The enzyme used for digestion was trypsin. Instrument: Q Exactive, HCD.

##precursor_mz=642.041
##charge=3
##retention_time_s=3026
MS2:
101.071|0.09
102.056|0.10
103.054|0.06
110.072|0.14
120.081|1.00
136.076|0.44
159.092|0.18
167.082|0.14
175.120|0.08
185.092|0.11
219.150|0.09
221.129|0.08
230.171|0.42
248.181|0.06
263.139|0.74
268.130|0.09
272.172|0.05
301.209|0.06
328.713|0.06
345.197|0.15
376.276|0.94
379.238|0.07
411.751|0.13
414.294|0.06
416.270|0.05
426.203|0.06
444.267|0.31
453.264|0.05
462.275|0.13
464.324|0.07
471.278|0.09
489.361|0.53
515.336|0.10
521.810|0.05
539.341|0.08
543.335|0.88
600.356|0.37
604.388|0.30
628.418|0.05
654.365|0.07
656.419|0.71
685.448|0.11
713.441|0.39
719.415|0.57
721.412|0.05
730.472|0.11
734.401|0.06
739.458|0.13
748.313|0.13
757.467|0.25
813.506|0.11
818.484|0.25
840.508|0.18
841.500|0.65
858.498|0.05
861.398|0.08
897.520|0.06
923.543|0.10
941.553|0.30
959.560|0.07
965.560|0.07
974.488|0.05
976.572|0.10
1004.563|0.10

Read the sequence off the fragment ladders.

In neutral form, the 3+ precursor at m/z 642.041 has a mass of 1923.101 Da.

Stepping through the y ions from the C-terminus, beginning from water plus a proton (19.018):
y1 376.276: +357.258 = K(+229.16)
y2 489.361: +113.085 = L/I
y3 604.388: +115.027 = D
y4 719.415: +115.027 = D
y5 818.484: +99.069 = V
y6 965.560: +147.076 = F
What is left from the last y ion to MH+: 958.55 = a stretch of undetermined residues

From a start of one proton (1.007), the b ions read from the N-terminal end:
b1 345.197: +344.190 = D with the terminal +229.16
b2 444.267: +99.070 = V
b3 543.335: +99.068 = V
b4 656.419: +113.084 = L/I
b5 757.467: +101.048 = T
b7 959.560: +202.093 = a gap that may be A + M, or T + T (this step gives no order)

That gives [TMT6plex]-DVVLT[gap 202.093]FVDDLK[TMT6plex]; these steps do not settle the rest. L stands for leucine or isoleucine, which have the same mass.

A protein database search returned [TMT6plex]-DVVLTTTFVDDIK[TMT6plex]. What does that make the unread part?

TT accounts for the 202.093 gap (calc. 202.095).
Its calculated mass is 1923.097 Da, and the precursor gives 1923.101.

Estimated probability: 0.99
Explained peaks: 120.081 imm(F), 230.171 cleaved tag, 345.197 b1, 376.276 y1, 416.270 a2, 444.267 b2, 489.361 y2, 515.336 a3, 543.335 b3, 604.388 y3, 656.419 b4, 719.415 y4, 739.458 b5-H2O, 757.467 b5, 818.484 y5, 840.508 b6-H2O, 941.553 b7-H2O, 959.560 b7, 965.560 y6